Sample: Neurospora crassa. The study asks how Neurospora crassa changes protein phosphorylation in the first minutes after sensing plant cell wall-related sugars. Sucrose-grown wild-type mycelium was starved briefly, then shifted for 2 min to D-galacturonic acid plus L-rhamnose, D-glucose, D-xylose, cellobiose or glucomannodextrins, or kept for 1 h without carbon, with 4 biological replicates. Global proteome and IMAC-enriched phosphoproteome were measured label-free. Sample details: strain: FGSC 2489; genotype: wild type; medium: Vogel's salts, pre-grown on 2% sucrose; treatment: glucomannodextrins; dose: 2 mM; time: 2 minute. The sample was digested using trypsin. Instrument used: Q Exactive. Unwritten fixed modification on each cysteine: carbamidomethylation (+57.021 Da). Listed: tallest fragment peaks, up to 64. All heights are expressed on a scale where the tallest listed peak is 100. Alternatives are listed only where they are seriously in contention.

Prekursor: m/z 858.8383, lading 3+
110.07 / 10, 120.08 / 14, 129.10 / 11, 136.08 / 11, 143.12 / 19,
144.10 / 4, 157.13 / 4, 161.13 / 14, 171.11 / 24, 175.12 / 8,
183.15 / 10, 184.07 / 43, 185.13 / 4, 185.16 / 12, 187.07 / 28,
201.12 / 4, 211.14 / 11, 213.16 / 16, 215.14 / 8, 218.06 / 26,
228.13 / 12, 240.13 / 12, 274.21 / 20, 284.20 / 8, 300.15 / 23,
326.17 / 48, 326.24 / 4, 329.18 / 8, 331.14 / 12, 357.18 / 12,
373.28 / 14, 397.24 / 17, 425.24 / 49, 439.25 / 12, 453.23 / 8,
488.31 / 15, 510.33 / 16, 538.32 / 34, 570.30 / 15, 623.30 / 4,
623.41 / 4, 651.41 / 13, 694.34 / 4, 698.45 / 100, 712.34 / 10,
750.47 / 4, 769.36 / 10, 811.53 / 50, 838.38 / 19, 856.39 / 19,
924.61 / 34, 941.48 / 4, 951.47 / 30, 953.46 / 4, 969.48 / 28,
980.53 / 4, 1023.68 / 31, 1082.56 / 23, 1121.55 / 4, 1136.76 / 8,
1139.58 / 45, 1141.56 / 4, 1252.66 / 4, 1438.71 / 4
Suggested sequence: unknown